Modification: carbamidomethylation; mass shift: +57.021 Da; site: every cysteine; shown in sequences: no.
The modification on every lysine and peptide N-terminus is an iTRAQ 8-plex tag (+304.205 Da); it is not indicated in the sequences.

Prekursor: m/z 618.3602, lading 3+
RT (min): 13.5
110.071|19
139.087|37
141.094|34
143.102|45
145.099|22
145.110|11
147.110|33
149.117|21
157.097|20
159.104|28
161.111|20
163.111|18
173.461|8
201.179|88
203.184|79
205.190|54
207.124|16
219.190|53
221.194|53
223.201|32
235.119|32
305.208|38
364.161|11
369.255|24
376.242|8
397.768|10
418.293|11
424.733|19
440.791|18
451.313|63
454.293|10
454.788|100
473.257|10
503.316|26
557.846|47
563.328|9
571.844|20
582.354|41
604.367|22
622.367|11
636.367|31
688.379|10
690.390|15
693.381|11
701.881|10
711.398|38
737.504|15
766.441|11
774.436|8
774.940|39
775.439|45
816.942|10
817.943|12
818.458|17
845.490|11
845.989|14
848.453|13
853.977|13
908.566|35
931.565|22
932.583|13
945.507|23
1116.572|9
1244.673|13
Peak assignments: 451.313 [y1]; 582.354 [y2]; 711.398 [y3]; 848.453 [y4]; 424.733 [y4^2]; 945.507 [y5]; 473.257 [y5^2]; 1116.572 [y7]; 737.504 [b1]; 369.255 [b1^2]; 397.768 [b2^2]; 908.566 [b3]; 454.788 [b3^2]; 503.316 [b4^2]; 571.844 [b5^2]; 636.367 [b6^2]; 701.881 [b7^2]; 693.381 [y3-H2O]; 563.328 [b5-NH3^2]; 364.161 [int. PHE]; 110.071 [imm. H]; 305.208 [tag ion]
Call: KGNPHEMK
Assignment confidence: confident, 99%
Elemental formula: C60[13C]21H137N22[15N]3O21S
Explained intensity: 35%

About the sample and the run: Sample source (organism): Sus scrofa domesticus. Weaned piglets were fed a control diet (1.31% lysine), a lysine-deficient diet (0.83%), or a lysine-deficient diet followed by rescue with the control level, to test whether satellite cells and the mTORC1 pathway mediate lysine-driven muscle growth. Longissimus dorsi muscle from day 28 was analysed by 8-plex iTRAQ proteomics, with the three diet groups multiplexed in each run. Sample conditions: run type: fraction series; strain: Duroc x Landrace x Large White crossbred; material: longissimus dorsi skeletal muscle; multiplexed diets: control (1.31% lysine), lysine deficiency (0.83% lysine), lysine rescue, pooled reference; fraction: 10. The proteins had been digested by trypsin. The fragmentation method was HCD, and the measurements were made on Orbitrap Fusion.